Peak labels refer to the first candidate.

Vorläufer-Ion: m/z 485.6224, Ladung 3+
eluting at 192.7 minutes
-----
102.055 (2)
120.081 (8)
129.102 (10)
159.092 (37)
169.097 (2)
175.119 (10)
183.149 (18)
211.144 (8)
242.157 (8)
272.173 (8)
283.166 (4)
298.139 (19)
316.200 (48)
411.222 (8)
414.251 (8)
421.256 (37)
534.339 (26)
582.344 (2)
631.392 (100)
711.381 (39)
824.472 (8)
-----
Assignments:
175.119: y1
421.256: y3
534.339: y4
631.392: y5
316.200: y5^2+
414.251: b3
582.344: b5
711.381: b6
824.472: b7
211.144: b2-17
169.097: PA internal
298.139: PAE internal
411.222: PAEL internal
102.055: imm. E
120.081: imm. F
159.092: imm. W
Matches:
1. KVWPAELPLFVR: near certain
Monoisotopic mass: 1453.8446 Da
Matched intensity: 88%
Cleavages seen: 7 of 11
Protein: Xenobiotic reductase (PP_1478, Q88MU0)
Position in protein: 219-230
Protein's organism: Pseudomonas putida
Precursor neutral mass: 1453.845 Da
Stretches of unproven order: K1-W3, P4-A5, F10-V11

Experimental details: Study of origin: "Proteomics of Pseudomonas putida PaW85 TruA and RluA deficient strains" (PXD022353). Species: Pseudomonas putida KT2440. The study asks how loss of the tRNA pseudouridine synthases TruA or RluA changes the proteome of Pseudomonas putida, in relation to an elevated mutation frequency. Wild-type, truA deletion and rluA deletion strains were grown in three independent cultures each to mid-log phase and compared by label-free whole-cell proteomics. Peptides were produced with trypsin as the protease. Tandem mass spectra were obtained on LTQ Orbitrap XL.